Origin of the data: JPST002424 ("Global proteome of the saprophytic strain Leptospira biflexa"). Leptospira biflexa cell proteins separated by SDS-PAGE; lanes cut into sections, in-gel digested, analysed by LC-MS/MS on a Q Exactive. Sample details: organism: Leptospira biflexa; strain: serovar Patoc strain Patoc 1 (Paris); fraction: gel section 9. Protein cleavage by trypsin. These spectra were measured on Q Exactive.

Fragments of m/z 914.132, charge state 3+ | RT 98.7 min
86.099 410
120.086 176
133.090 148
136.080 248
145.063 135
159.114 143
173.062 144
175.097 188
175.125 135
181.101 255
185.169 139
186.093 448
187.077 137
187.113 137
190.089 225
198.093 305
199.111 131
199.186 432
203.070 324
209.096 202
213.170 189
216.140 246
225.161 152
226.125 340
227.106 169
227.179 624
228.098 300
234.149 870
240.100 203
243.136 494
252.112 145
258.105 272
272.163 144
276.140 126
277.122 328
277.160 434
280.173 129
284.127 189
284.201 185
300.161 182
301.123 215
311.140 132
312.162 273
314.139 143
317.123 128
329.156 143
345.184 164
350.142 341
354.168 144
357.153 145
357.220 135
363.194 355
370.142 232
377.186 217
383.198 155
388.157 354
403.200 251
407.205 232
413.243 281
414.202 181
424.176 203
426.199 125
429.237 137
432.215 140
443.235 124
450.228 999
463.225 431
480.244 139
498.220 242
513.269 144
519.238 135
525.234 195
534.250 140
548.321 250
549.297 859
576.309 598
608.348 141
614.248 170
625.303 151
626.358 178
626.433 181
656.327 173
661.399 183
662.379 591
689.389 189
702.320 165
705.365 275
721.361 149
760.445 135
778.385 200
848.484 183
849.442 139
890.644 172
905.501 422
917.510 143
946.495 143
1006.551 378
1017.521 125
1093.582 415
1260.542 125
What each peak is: {"y2": 234.149, "y3": 363.194, "y4": 450.228, "y5": 549.297, "y6": 662.379, "y8": 848.484, "y9": 905.501, "y10": 1006.551, "y11": 1093.582, "b2": 227.179, "b3": 284.201, "b4": 413.243, "b5": 576.309, "b6": 689.389, "b8": 946.495, "b9": 1017.521, "y2-H2O": 216.140, "y3-H2O": 345.184, "y4-H2O": 432.215, "a2": 199.186, "a5": 548.321, "a6": 661.399, "int. LGE": 300.161, "int. DGQ": 301.123, "int. GEY": 350.142, "int. GSVI": 357.220, "int. SDGQ": 388.157, "int. IVSE": 429.237, "int. LGEY": 463.225, "immonium L/I": 86.099, "immonium Y": 136.080}
Suggested sequence: ILGEYLEQASGVSDGQSTGSVIVSESK (prob. 99%)
Formula: C116H190N30O46 | Monoisotopic mass: 2739.3450 Da | Share of listed intensity explained: 45% | Backbone bonds with an ion: 16 of 26